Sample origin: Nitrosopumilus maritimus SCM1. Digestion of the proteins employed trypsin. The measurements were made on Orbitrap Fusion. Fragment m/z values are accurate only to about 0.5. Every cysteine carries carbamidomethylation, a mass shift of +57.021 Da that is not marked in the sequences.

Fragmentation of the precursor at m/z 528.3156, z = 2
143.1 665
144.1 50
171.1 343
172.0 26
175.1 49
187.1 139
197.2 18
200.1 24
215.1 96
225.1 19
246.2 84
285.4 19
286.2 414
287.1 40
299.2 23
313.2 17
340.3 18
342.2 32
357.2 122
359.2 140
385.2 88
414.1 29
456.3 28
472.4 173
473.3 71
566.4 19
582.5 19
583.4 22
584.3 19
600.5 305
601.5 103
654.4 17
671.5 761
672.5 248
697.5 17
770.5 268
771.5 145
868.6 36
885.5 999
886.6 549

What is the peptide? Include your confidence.
AVDVAQIIAR
Conf.: 99%
Runners-up: none close

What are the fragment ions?
885.5 (y8) | 671.5 (y6) | 143.1 (a2) | 886.6 (y8 isotope) | 286.2 (b3) | 171.1 (b2) | 600.5 (y5) | 770.5 (y7) | 672.5 (y6 isotope) | 472.4 (y4) | 771.5 (y7 isotope) | 359.2 (y3) | 357.2 (a4) | 601.5 (y5 isotope) | 385.2 (b4) | 246.2 (y2) | 473.3 (y4 isotope) | 175.1 (y1) | 868.6 (y8-NH3) | 342.2 (y3-NH3) | 456.3 (b5) | 583.4 (y5-NH3) | 697.5 (b7)

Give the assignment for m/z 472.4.
Ion y4 is the peak at m/z 472.4: the last 4 residues (IIAR), charge 1+.